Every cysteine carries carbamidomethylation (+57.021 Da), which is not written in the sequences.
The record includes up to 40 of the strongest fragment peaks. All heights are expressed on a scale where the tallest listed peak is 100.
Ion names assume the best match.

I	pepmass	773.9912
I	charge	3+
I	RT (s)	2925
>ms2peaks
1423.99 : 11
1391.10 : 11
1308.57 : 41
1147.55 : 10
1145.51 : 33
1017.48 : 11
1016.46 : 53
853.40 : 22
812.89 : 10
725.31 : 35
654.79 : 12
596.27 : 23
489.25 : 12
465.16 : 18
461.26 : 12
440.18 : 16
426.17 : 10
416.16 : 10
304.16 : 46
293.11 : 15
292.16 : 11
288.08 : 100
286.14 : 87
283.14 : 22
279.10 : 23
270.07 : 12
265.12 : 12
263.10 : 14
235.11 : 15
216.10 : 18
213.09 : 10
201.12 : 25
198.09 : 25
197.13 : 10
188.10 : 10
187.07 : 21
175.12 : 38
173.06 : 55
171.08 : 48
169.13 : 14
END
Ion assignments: y(1)+ +R 175.12, y(2)+ +E 304.16, y(4)+ +YE 596.27, y(5)+ +E 725.31, y(6)+ +K 853.40, y(7)+ +Y 1016.46, y(8)+ +E 1145.51, y(9)+ +Y 1308.57, y(9)++ 654.79, b(2)+ +DG 173.06, b(3)+ +D 288.08, b(3)-H2O+ 270.07, b(5)-H2O+ 440.18, int GE 187.07, int DF-CO 235.11, int DF 263.10, int EY-CO 265.12, int YD 279.10, int GDL 286.14, int YK 292.16, int EY 293.11, int YDF 426.17, int GEYD 465.16
Possible peptides:
1. DGDLGEYDFYEYKEYEER | confident
Chemical formula: C104H138N22O39
Calculated mass: 2318.9492 Da
Backbone bonds with an ion: 10 of 17
From protein: Collagen alpha-1(XI) chain (Col11a1, P20909)
Location: 373-390
Precursor neutral mass: 2318.952 Da
Peptide ends: one end was not made by the enzyme

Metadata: Source species: Rattus rattus. Experimental condition: material: limb bone; extract: acid-insoluble guanidine hydrochloride extract. Digestion was done with trypsin. For these measurements the instrument was Q Exactive HF.